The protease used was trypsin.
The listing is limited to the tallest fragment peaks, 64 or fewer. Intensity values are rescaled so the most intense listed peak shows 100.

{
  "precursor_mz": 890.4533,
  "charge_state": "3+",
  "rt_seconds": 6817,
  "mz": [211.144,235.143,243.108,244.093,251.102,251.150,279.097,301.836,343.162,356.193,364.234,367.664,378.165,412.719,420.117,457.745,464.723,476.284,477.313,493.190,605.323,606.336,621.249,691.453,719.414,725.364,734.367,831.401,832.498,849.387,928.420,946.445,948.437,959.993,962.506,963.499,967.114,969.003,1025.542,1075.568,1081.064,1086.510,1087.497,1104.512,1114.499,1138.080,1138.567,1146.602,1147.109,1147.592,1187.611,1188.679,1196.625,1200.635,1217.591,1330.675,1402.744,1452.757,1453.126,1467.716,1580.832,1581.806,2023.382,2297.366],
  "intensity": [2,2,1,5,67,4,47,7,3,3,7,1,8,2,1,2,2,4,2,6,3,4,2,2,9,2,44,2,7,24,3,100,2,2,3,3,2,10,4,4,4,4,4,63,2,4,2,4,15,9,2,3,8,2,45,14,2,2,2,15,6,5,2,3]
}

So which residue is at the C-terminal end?
R = arginine.

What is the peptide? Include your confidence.
DYVDQLNQILHILGTPN[Deamidated]EETLSR
Conf.: 98%
Not ruled out: none

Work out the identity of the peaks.
476.284 (y4) | 605.323 (y5) | 734.367 (y6) | 849.387 (y7) | 946.445 (y8) | 1104.512 (y10) | 1217.591 (y11) | 1330.675 (y12) | 1467.716 (y13) | 1580.832 (y14) | 1146.602 (y20 2+) | 279.097 (b2) | 378.165 (b3) | 493.190 (b4) | 621.249 (b5) | 1452.757 (b12) | 928.420 (y8-H2O) | 464.723 (y8-H2O 2+) | 1086.510 (y10-H2O) | 1087.497 (y10-NH3) | 725.364 (y13-H2O 2+) | 1138.080 (y20-NH3 2+) | 1187.611 (y21-NH3 2+) | 959.993 (b17-NH3 2+) | 251.102 (a2) | 243.108 (int(NQ)) | 244.093 (int(DQ)) | 251.150 (int(LH)) | 343.162 (int(VDQ)) | 356.193 (int(QLN)) | 364.234 (int(ILH)) | 477.313 (int(ILHI))